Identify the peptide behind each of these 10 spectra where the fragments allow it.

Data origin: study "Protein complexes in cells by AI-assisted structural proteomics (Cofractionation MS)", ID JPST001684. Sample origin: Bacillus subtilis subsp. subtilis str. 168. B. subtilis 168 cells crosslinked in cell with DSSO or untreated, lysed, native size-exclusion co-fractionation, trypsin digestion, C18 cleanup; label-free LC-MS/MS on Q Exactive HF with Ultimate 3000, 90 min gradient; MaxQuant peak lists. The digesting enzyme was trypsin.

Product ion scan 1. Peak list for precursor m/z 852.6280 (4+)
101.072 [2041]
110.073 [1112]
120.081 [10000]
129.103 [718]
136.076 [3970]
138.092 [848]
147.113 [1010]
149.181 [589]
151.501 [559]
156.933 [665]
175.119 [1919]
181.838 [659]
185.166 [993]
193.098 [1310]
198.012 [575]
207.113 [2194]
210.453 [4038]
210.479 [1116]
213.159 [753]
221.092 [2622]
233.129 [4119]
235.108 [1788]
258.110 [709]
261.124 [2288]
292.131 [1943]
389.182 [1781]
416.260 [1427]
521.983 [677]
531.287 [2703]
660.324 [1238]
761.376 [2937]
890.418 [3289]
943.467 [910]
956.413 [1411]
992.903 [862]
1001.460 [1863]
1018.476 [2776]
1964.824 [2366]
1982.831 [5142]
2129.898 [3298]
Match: GYAFSPDHEMQREFESAFPYQETEDQLR [good, 90%]
Annotation:
175.119 y1+
416.260 y3+
531.287 y4+
660.324 y5+
761.376 y6+
890.418 y7+
1018.476 y8+
221.092 b2+
292.131 b3+
1982.831 b17+
2129.898 b18+
1001.460 y8-NH3+
1964.824 b17-H2O+
193.098 a2+
207.113 internal YA-CO
233.129 internal PY-CO
235.108 internal YA
258.110 internal QE
261.124 internal PY
389.182 internal PYQ
101.072 imm. Q
110.073 imm. H
120.081 imm. F
136.076 imm. Y

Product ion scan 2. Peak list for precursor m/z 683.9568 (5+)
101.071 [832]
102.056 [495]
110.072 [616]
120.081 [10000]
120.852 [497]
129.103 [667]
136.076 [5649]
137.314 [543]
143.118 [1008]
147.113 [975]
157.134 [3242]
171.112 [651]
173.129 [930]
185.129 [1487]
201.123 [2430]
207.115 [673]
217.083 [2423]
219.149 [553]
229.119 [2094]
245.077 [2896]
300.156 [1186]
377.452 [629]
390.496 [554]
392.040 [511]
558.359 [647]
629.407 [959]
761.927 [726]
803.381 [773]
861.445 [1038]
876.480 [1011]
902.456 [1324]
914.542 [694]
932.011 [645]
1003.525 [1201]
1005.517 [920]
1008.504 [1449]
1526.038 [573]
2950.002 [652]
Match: VTGLQAYGAFVALDEETQGLVHISEVTHGFVK [good, 90%]
Annotation:
147.113 y1+
1003.525 y9+
761.927 y14++
876.480 y16++
1005.517 y18++
201.123 b2+
861.445 b9+
1008.504 b10+
129.103 y1-H2O+
173.129 a2+
143.118 internal GL-CO
157.134 internal AL-CO
171.112 internal GL
185.129 internal AL
217.083 internal SE
229.119 internal LD
245.077 internal DE
300.156 internal ALD
101.071 imm. Q
102.056 imm. E
110.072 imm. H
120.081 imm. F
136.076 imm. Y

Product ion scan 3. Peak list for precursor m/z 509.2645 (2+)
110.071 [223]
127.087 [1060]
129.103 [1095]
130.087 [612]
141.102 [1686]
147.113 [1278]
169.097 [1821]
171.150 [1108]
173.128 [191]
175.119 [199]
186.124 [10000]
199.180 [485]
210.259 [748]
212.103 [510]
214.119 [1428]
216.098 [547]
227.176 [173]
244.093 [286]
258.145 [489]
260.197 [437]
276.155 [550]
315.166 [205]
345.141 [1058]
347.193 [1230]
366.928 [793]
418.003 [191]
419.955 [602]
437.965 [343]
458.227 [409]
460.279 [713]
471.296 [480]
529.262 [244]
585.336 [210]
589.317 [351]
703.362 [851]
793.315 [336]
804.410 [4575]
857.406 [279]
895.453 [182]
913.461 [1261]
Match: NVTNELAEK [firm, 99%]
Annotation:
147.113 y1+
276.155 y2+
347.193 y3+
460.279 y4+
589.317 y5+
703.362 y6+
804.410 y7+
214.119 b2+
315.166 b3+
129.103 y1-H2O+
130.087 y1-NH3+
258.145 y2-H2O+
186.124 a2+
216.098 internal TN
244.093 internal NE
345.141 internal TNE
458.227 internal TNEL

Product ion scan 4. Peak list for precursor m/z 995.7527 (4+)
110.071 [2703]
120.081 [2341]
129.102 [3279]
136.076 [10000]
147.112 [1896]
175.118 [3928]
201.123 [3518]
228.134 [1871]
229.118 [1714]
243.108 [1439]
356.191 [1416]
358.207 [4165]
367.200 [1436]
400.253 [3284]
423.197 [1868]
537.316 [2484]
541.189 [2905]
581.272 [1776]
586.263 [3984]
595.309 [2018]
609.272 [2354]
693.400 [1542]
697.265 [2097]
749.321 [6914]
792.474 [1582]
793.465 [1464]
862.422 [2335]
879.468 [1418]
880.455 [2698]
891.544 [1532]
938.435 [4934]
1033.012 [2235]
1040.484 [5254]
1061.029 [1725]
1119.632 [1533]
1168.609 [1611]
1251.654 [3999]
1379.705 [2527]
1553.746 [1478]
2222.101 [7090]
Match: QNIANGVTVPSC[+71.0371]INYITGPSNSADIEMDLVVGVHGPVK [good, 90%]
Annotation:
147.112 y1+
400.253 y4+
537.316 y5+
693.400 y7+
792.474 y8+
891.544 y9+
1119.632 y11+
1061.029 y21++
2222.101 y22+
243.108 b2+
356.191 b3+
129.102 y1-H2O+
581.272 b6-NH3+
879.468 b9-H2O+
880.455 b9-NH3+
586.263 internal PSC[+71.0371]IN
749.321 internal PSC[+71.0371]INY
110.071 imm. H
136.076 imm. Y

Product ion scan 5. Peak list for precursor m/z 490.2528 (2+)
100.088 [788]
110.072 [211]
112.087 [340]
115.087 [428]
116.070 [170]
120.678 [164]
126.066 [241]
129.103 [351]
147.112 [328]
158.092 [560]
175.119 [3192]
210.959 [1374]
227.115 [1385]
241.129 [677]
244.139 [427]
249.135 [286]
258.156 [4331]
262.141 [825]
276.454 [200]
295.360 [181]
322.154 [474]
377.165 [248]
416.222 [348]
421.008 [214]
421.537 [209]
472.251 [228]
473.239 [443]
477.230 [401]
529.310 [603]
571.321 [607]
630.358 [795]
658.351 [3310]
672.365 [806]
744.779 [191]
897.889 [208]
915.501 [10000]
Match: SRTALEM(+15.99)R [firm, 99%]
Annotation:
175.119 y1+
322.154 y2+
244.139 b2+
416.222 b4+
529.310 b5+
658.351 b6+
158.092 y1-NH3+
258.156 y2-CH4SO+
571.321 y5-CH4SO+
672.365 y6-CH4SO+
227.115 b2-NH3+
630.358 a6+
112.087 imm. R-NH3

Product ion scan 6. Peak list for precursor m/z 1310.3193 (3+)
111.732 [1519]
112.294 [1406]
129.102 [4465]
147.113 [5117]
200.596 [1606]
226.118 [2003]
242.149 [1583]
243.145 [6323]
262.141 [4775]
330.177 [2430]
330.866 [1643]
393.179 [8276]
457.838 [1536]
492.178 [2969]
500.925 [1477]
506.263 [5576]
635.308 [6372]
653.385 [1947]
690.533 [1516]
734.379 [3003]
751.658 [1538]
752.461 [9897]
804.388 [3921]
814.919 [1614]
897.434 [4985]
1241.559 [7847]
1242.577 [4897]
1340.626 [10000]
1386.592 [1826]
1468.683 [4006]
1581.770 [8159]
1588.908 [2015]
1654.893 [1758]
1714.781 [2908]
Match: NKSPLLVGLGDTFNVVASDAM(+15.99)AMLQVTNEYVELMDK [tentative, 55%] or NKSPLLVGLGDTFNVVASDAMAM(+15.99)LQVTNEYVELMDK [speculative, 35%]
The doubt is over which residue is modified.
Annotation for the leading candidate:
147.113 y1+
262.141 y2+
393.179 y3+
506.263 y4+
635.308 y5+
734.379 y6+
897.434 y7+
1241.559 y10+
1340.626 y11+
1468.683 y12+
1581.770 y13+
243.145 b2+
330.177 b3+
653.385 b6+
752.461 b7+
1654.893 b16+
129.102 y1-H2O+
226.118 b2-NH3+
242.149 internal LQ

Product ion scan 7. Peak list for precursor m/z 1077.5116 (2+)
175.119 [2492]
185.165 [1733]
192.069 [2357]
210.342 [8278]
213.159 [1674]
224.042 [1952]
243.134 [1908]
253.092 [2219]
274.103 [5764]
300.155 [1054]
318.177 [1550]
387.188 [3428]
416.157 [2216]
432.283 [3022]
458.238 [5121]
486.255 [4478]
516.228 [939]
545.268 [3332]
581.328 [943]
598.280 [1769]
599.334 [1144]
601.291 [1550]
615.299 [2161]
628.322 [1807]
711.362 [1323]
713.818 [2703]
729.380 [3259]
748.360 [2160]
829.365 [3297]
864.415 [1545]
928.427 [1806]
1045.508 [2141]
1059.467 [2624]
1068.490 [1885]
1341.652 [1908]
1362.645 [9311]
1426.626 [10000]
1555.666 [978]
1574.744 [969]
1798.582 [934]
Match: VLSGEIEPQTGDVHM(+15.99)SPGER [good, 90%]
Annotation:
175.119 y1+
458.238 y4+
545.268 y5+
829.365 y7+
928.427 y8+
1426.626 y13+
713.818 y13++
1555.666 y14+
213.159 b2+
486.255 b5+
599.334 b6+
581.328 b6-H2O+
185.165 a2+
1045.508 parent-CH4SO++
1068.490 parent-H2O++
274.103 internal SGE
300.155 internal GEI
387.188 internal LSGE
598.280 internal PQTGDV

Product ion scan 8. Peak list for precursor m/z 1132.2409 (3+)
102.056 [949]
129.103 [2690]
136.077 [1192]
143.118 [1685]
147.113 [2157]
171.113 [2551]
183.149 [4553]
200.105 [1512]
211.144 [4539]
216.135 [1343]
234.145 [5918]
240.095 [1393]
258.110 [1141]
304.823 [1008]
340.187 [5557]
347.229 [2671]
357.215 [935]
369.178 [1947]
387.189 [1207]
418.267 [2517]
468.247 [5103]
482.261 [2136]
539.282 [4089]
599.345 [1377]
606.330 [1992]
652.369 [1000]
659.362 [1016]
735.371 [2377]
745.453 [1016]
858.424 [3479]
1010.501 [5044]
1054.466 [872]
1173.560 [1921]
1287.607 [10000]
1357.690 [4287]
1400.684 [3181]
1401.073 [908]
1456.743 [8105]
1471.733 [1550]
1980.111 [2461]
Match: GLESIVSKLEEGDVPLEQAINYFQEGMALSK [firm, 99%]
Annotation:
147.113 y1+
234.145 y2+
347.229 y3+
418.267 y4+
606.330 y6+
735.371 y7+
1010.501 y9+
1173.560 y10+
1287.607 y11+
1400.684 y12+
1471.733 y13+
171.113 b2+
387.189 b4+
599.345 b6+
1357.690 b13+
1456.743 b14+
129.103 y1-H2O+
216.135 y2-H2O+
369.178 b4-H2O+
482.261 b5-H2O+
143.118 a2+
183.149 internal PL-CO
200.105 internal QA
211.144 internal PL
258.110 internal EQ
340.187 internal PLE
468.247 internal PLEQ
539.282 internal PLEQA
652.369 internal PLEQAI
102.056 imm. E
136.077 imm. Y

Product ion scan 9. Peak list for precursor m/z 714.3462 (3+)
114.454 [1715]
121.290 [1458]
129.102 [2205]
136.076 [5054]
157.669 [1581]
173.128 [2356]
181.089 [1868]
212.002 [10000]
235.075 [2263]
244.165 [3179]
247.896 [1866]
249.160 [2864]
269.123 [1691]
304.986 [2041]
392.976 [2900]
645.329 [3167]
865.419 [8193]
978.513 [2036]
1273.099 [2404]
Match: SM[+15.9949]ESAIEIGQTLGYINC[+71.0371]PK [good, 90%]
Annotation:
244.165 y2+
645.329 y5+
865.419 y7+
978.513 y8+
235.075 b2+
129.102 y1-H2O+
136.076 imm. Y

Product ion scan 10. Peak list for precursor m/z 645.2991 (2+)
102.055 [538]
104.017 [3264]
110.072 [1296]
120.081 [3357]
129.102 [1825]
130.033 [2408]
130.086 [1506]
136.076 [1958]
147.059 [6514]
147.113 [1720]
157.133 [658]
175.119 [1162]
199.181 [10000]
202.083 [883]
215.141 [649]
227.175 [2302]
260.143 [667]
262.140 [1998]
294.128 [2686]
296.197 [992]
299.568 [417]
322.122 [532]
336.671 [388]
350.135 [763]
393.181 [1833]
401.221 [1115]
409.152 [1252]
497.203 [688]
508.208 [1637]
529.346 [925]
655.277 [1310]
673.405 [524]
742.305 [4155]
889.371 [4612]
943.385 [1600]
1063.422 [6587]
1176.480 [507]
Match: LLC[+71.0371]FSFDMDK [good, 90%]
Annotation:
147.113 y1+
262.140 y2+
393.181 y3+
508.208 y4+
655.277 y5+
742.305 y6+
889.371 y7+
1063.422 y8+
227.175 b2+
401.221 b3+
129.102 y1-H2O+
130.086 y1-NH3+
199.181 a2+
294.128 internal C[+71.0371]F-CO
322.122 internal C[+71.0371]F
350.135 internal SFD
409.152 internal C[+71.0371]FS
497.203 internal FSFD
120.081 imm. F